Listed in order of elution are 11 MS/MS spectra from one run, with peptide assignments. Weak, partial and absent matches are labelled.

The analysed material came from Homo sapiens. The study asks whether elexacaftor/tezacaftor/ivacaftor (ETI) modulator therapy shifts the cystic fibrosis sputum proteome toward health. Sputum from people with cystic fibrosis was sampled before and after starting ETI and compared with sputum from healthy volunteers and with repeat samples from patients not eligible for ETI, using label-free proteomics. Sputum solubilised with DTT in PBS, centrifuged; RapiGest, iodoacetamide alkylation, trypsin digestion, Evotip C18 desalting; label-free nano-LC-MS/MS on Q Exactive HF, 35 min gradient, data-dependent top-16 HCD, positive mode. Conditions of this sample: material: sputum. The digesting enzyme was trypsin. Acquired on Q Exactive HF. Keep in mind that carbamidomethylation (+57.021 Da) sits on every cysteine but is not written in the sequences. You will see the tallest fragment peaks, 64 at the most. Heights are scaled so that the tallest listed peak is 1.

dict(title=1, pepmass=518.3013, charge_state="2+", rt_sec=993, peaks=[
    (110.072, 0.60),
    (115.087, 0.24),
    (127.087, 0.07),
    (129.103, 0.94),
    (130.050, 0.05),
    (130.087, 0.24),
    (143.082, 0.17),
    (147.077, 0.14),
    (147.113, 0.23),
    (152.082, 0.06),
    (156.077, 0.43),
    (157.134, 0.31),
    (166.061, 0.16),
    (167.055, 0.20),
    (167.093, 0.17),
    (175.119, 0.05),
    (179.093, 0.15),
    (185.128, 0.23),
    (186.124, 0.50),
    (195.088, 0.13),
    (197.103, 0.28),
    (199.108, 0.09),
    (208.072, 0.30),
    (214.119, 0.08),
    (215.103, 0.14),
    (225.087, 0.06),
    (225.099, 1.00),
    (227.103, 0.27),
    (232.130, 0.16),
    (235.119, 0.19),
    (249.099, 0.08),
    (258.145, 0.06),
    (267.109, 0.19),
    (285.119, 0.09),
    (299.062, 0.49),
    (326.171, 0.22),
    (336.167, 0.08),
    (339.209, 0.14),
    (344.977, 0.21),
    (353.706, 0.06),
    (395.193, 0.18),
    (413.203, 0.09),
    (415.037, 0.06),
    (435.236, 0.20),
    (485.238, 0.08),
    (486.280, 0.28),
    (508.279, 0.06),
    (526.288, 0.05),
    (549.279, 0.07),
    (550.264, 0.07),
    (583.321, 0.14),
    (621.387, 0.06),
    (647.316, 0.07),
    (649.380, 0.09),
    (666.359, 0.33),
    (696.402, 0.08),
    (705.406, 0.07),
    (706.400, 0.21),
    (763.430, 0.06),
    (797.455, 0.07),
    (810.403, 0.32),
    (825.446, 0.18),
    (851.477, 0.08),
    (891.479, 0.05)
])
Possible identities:
1) LAGKPTHVNV (low)
Annotated peaks: 110.07 immonium H; 666.36 y6; 157.13 a2; 185.13 b2; 232.13 y2; 215.10 y2-NH3; 851.48 y8; 214.12 y2-H2O; 705.41 b7

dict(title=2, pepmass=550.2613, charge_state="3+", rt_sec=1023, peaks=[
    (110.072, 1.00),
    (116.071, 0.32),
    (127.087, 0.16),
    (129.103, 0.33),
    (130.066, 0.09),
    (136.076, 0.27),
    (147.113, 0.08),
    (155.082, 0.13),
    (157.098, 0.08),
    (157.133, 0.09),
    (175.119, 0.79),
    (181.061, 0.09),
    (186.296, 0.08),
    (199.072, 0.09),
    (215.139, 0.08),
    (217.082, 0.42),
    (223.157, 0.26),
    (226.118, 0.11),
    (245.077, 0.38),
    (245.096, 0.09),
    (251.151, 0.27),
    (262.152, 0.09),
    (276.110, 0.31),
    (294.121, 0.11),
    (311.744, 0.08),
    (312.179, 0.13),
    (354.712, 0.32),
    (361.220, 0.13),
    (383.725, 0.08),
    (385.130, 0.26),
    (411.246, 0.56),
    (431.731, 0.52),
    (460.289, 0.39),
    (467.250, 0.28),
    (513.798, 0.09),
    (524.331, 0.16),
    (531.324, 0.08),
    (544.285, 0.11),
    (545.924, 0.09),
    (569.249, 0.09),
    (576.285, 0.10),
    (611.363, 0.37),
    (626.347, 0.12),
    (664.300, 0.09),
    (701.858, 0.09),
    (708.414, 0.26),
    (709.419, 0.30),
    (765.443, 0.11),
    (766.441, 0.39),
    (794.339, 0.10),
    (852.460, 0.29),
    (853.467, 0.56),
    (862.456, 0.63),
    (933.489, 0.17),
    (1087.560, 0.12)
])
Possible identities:
1) SCHLAM(ox)APN(-nh3)HAVVSR (moderate)
Annotated peaks: 110.07 immonium H; 175.12 y1; 862.46 y8; 431.73 y8^2; 460.29 y4; 467.25 y9^2; 385.13 b3; 933.49 y9; 361.22 y3; 1087.56 y11-CH4SO; 544.29 y11-CH4SO^2; 576.29 y11^2; 262.15 y2; 569.25 b5; 531.32 y5

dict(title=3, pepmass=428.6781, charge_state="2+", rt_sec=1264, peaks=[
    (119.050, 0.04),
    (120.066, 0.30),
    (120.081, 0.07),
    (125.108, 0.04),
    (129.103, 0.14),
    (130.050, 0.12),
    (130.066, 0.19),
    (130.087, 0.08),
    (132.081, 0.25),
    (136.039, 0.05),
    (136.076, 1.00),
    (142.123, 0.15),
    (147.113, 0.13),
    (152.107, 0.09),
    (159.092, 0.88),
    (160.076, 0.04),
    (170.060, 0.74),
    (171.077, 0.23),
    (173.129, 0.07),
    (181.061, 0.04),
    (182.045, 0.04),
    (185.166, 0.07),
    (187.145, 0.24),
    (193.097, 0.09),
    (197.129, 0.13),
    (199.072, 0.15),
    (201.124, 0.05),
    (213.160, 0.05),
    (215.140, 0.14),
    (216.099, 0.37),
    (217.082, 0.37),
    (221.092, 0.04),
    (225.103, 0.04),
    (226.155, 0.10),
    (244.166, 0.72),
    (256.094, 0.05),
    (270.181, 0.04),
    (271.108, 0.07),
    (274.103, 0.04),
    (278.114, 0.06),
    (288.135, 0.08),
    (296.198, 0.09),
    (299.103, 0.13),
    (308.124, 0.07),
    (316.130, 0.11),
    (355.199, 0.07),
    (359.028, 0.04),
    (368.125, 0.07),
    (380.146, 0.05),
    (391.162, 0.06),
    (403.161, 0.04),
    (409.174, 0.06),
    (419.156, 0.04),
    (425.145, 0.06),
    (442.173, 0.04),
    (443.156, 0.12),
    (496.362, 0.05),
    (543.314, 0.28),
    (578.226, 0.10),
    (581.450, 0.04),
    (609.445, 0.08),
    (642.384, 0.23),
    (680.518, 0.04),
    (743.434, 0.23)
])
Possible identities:
1) WESGYNT (moderate)
Annotated peaks: 136.08 immonium Y; 159.09 immonium W; 216.10 y2-H2O; 217.08 y2-NH3; 120.07 y1; 316.13 b2; 288.14 a2; 308.12 internal SGY; 256.09 internal ESG-H2O; 380.15 y3-NH3; 274.10 internal ESG; 442.17 b4-H2O; 403.16 b3

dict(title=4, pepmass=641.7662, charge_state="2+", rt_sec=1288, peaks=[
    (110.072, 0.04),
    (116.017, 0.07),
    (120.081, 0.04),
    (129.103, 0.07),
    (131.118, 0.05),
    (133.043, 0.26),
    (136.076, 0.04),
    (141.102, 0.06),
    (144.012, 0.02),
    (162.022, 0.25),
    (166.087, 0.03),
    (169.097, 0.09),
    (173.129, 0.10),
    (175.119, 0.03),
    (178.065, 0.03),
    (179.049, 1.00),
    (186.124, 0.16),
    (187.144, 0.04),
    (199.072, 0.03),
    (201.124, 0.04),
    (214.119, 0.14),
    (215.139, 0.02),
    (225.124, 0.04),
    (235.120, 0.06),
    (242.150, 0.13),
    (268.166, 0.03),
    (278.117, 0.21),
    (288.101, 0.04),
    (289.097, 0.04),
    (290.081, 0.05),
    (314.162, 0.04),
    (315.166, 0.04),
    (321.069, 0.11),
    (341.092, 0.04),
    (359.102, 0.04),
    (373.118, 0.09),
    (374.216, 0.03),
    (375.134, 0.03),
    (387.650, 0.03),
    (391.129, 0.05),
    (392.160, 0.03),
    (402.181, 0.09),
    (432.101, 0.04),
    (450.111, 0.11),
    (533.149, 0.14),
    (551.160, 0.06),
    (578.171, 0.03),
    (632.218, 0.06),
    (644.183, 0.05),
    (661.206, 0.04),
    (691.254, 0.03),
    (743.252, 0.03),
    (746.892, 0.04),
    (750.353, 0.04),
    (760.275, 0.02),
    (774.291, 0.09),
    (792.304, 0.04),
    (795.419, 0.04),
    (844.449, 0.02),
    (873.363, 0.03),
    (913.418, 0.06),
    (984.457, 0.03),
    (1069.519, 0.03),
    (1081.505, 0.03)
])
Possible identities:
1) IQCCETVNVC (very high)
Annotated peaks: 179.05 y1; 133.04 immonium C(cam); 278.12 y2; 242.15 b2; 450.11 internal CCE; 774.29 b6-H2O; 402.18 b3; 373.12 internal CET-H2O; 551.16 internal CCET; 391.13 internal CET; 315.17 internal TVN; 792.30 b6; 432.10 internal CCE-H2O; 225.12 b2-NH3; 691.25 b5; 375.13 y3-NH3; 578.17 internal QCCE; 392.16 y3; 873.36 b7-H2O

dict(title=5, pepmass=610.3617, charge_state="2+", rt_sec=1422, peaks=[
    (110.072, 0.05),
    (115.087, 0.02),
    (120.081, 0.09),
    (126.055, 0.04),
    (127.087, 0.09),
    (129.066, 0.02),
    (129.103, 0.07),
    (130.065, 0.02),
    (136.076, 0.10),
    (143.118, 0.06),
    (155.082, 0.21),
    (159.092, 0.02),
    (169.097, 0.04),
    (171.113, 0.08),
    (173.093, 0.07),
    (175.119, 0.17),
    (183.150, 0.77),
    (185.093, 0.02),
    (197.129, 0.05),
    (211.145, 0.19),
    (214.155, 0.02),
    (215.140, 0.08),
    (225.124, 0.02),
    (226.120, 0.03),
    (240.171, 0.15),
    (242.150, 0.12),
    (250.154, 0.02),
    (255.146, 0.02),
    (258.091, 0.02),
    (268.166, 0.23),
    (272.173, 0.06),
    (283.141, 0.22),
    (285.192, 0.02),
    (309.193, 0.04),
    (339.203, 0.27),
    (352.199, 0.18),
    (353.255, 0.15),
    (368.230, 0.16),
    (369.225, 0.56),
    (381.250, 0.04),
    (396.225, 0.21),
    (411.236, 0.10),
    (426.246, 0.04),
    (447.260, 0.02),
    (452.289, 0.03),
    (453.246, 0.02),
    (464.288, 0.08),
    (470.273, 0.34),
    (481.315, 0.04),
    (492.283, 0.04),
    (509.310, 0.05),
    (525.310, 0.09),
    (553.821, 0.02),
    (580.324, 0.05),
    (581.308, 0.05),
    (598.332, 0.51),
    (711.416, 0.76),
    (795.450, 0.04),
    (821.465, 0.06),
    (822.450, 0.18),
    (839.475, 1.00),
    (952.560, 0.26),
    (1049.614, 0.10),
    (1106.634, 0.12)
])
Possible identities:
1) LGPIQLQTPPR (very high)
Annotated peaks: 839.48 y7; 183.15 internal PI-CO; 711.42 y6; 369.23 y3; 598.33 y5; 470.27 y4; 339.20 internal PIQ; 952.56 y8; 268.17 b3; 155.08 internal GP; 396.23 internal GPIQ; 211.15 internal PI; 822.45 y7-NH3; 352.20 y3-NH3; 175.12 y1; 240.17 a3; 353.26 a4; 1106.63 y10; 242.15 internal IQ; 1049.61 y9; 411.24 y7-H2O^2; 525.31 y9^2; 127.09 internal GP-CO; 171.11 b2; 272.17 y2; 143.12 a2; 821.47 y7-H2O; 580.32 y5-H2O; 581.31 y5-NH3; 509.31 b5; 492.28 b5-NH3; 481.32 a5; 381.25 b4; 452.29 internal PIQL; 214.16 internal IQ-CO; 255.15 y2-NH3; 553.82 y10^2; 250.15 b3-H2O; 453.25 y4-NH3

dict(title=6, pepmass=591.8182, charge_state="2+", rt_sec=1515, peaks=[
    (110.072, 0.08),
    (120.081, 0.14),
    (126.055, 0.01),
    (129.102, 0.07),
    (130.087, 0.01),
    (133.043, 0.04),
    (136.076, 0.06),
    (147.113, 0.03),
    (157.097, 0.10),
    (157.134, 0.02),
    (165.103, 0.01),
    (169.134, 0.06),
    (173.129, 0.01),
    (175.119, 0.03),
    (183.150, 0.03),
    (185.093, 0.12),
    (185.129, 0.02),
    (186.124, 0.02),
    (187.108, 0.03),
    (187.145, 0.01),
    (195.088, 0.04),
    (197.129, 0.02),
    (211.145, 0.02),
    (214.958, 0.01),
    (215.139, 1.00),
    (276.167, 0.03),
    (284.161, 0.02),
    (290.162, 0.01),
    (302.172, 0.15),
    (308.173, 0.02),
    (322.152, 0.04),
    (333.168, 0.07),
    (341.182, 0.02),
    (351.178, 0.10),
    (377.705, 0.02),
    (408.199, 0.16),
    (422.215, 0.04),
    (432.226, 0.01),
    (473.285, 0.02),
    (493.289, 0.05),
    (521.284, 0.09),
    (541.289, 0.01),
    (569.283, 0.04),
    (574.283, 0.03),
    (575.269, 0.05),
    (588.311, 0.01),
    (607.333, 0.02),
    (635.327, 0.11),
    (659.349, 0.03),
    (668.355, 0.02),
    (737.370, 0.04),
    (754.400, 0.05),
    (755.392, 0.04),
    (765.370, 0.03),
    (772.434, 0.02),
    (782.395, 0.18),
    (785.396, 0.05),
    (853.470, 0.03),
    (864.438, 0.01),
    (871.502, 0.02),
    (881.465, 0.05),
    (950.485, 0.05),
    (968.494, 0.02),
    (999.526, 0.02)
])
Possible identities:
1) NVHGINFVSPV (very high)
Annotated peaks: 215.14 y2; 782.40 b7; 408.20 b4; 302.17 y3; 120.08 immonium F; 185.09 internal SP; 635.33 b6; 351.18 b3; 157.10 internal SP-CO; 521.28 b5; 110.07 immonium H; 333.17 b3-H2O; 754.40 a7; 881.47 b8; 493.29 a5; 950.49 b9-H2O; 422.22 internal HGIN; 195.09 internal HG; 187.11 internal VS; 853.47 a8; 765.37 b7-NH3; 968.49 b9; 308.17 internal HGI; 197.13 y2-H2O; 284.16 y3-H2O; 607.33 a6; 186.12 a2; 432.23 b8-H2O^2; 864.44 b8-NH3

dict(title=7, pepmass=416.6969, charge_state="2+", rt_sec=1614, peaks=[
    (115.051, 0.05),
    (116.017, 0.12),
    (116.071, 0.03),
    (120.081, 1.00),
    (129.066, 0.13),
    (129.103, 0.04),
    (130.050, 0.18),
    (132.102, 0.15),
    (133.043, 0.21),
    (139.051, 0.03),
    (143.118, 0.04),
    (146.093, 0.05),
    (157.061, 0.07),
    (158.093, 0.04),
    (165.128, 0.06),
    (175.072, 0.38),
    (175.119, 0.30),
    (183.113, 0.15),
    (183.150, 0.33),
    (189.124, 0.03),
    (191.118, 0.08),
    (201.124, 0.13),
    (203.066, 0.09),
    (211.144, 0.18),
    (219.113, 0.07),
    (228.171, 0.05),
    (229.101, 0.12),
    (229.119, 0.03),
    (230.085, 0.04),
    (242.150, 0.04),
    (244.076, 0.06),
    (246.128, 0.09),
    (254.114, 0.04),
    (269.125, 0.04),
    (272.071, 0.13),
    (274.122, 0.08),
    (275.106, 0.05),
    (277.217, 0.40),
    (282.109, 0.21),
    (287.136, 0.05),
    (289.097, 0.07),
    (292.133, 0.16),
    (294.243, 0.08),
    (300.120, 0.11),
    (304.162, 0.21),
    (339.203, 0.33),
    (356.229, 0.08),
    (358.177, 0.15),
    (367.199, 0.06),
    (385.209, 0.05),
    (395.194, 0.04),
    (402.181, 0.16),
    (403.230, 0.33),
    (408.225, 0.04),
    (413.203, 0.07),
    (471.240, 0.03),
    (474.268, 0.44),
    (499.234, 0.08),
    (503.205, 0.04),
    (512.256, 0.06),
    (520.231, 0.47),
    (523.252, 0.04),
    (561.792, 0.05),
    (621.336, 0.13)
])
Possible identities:
1) DSPIQCI (high)
Annotated peaks: 175.07 a2; 133.04 immonium C(cam); 282.11 b3-H2O; 292.13 y2; 402.18 y3-H2O; 132.10 y1; 300.12 b3; 203.07 b2; 274.12 y2-H2O; 413.20 b4; 385.21 a4; 395.19 b4-H2O; 523.25 b5-H2O

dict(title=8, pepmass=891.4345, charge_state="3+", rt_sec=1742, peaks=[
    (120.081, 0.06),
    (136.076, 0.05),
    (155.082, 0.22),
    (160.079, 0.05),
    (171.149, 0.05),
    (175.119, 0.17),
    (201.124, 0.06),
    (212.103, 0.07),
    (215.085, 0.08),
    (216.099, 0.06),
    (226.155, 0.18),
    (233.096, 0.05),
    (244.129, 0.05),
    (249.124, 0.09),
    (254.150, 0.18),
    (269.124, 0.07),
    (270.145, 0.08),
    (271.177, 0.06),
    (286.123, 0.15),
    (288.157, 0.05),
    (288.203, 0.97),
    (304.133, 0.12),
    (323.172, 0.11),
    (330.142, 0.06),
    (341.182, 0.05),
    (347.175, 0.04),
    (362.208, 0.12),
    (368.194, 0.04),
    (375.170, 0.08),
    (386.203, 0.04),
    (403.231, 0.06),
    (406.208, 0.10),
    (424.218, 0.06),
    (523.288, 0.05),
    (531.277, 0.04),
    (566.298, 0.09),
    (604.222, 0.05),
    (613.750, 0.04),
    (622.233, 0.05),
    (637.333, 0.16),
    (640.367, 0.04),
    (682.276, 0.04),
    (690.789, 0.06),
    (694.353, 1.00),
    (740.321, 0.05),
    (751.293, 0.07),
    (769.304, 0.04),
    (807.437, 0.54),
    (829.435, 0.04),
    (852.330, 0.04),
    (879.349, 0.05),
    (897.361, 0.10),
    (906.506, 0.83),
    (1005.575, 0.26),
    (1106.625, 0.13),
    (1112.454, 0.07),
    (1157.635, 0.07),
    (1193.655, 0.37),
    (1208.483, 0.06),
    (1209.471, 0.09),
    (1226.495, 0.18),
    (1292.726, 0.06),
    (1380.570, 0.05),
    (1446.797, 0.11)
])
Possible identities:
1) MTAASCFQSQNPGVSTVVLGAYDLR (very high)
Annotated peaks: 694.35 y6; 288.20 y2; 906.51 y8; 807.44 y7; 1193.66 y11; 1005.58 y9; 155.08 internal PG; 1226.50 b11; 254.15 internal PGV; 175.12 y1; 637.33 y5; 286.12 b3-H2O; 1106.63 y10; 304.13 b3; 1446.80 y14; 897.36 b8; 566.30 y4; 1209.47 b11-NH3; 375.17 b4; 215.09 b2-H2O; 270.15 internal VST-H2O; 751.29 b7-H2O; 212.10 internal NP; 269.12 internal NPG; 1112.45 b10; 1292.73 y12; 403.23 y3; 201.12 internal TV; 216.10 internal QS; 330.14 internal SQN; 271.18 y2-NH3; 120.08 immonium F; 1208.48 b11-H2O; 288.16 internal VST; 244.13 internal TAA; 1380.57 b13; 136.08 immonium Y; 341.18 internal PGVS; 233.10 b2; 622.23 b6; 879.35 b8-H2O; 604.22 b6-H2O; 386.20 y3-NH3; 769.30 b7; 368.19 internal NPGV; 347.18 a4

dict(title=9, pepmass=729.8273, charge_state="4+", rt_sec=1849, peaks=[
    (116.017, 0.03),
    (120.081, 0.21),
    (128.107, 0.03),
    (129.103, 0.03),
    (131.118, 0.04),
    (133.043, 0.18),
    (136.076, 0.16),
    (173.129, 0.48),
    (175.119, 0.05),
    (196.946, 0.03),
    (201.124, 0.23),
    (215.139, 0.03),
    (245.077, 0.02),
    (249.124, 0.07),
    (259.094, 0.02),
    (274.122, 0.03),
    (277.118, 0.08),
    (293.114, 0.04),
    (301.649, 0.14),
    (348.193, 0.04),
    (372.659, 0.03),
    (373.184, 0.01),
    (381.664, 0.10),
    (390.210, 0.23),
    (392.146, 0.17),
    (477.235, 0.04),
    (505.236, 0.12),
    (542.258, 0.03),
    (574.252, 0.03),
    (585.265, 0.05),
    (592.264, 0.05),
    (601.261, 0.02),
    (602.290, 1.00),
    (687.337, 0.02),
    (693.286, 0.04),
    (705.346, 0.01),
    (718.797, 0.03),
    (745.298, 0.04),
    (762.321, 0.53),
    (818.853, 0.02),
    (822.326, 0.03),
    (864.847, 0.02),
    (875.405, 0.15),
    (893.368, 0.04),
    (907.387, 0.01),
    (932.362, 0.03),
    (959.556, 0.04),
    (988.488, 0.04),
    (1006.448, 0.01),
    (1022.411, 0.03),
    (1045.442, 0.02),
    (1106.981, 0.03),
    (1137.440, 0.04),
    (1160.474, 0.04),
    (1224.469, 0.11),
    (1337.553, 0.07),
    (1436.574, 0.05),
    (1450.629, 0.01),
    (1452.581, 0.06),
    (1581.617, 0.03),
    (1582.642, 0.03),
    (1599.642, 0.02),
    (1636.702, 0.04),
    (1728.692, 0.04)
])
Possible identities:
1) TVFEDLSDEAERDEYELLCPDNTR (very high)
Annotated peaks: 602.29 y5; 762.32 y6; 173.13 a2; 201.12 b2; 390.21 y3; 120.08 immonium F; 133.04 immonium C(cam); 392.15 internal FED; 136.08 immonium Y; 875.41 y7; 301.65 y5^2; 505.24 y4; 381.66 y6^2; 277.12 internal FE; 249.12 internal FE-CO; 175.12 y1; 592.26 b5; 585.27 y5-NH3; 293.11 internal EY; 988.49 y8; 1636.70 b14; 348.19 b3; 477.24 b4; 745.30 y6-NH3; 274.12 internal LC; 372.66 y6-H2O^2; 574.25 b5-H2O; 818.85 b14^2; 687.34 b6-H2O; 245.08 internal ED; 705.35 b6; 373.18 y3-NH3

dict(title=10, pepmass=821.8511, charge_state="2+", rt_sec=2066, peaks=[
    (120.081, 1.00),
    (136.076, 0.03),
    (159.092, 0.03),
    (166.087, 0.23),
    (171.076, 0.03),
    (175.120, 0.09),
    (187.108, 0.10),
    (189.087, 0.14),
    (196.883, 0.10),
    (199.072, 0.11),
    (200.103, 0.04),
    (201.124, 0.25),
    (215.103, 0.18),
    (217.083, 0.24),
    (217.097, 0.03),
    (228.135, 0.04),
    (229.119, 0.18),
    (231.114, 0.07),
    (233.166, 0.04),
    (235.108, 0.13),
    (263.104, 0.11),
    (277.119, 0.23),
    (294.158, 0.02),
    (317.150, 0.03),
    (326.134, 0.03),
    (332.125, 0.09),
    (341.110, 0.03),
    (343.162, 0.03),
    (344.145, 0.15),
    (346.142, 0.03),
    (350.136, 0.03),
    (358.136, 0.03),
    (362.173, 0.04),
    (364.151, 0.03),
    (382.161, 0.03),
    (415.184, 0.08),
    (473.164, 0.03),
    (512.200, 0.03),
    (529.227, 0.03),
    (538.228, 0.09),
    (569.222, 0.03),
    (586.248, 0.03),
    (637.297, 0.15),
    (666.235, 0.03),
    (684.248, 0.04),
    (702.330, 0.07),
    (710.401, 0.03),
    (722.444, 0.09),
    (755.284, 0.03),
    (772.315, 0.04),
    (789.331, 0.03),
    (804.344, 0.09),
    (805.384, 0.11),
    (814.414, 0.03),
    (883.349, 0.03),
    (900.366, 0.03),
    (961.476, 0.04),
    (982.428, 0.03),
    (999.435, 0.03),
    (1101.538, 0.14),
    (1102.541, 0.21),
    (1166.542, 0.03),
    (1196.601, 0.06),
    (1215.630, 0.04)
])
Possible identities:
1) DLDANGDAQVDFSEF (very high)
Annotated peaks: 120.08 immonium F; 201.12 a2; 217.08 internal SE; 166.09 y1; 277.12 y2-H2O; 229.12 b2; 215.10 internal VD; 344.15 b3; 189.09 internal SE-CO; 235.11 internal FS; 199.07 internal SE-H2O; 263.10 internal DF; 187.11 internal VD-CO; 332.13 internal DFS-H2O; 415.18 b4; 684.25 b7-NH3; 362.17 internal VDF; 200.10 internal AQ; 772.32 b8; 228.14 internal QV; 883.35 b9-NH3; 326.13 b3-H2O; 529.23 b5; 350.14 internal DFS; 569.22 b6-NH3; 512.20 b5-NH3; 382.16 y3; 999.44 b10; 217.10 internal FS-H2O; 755.28 b8-NH3; 586.25 b6; 900.37 b9; 343.16 internal QVD; 364.15 y3-H2O; 358.14 internal DANG

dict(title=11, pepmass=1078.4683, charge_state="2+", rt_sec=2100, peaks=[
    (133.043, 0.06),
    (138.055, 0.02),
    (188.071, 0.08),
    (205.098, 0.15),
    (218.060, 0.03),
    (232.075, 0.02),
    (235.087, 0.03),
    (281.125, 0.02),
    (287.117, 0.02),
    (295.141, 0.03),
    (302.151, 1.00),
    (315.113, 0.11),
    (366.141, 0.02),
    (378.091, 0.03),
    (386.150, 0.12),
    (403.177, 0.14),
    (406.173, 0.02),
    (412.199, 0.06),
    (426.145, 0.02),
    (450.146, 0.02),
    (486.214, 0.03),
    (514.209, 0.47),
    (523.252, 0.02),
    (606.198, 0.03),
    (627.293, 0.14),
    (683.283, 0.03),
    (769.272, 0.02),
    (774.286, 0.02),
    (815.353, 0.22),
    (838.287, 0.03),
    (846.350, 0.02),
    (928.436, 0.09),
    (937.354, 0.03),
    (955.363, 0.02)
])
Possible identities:
1) DLCGCYSVSSVLPGCAQPW (high)
Annotated peaks: 302.15 y2; 514.21 internal PGCAQ; 815.35 y7; 205.10 y1; 386.15 internal PGCA; 315.11 internal PGC; 928.44 y8; 412.20 y3-H2O; 133.04 immonium C(cam); 378.09 internal CGC; 838.29 b7-H2O; 218.06 internal CG; 606.20 b5; 937.35 b8-H2O; 769.27 b6; 955.36 b8; 232.08 internal CA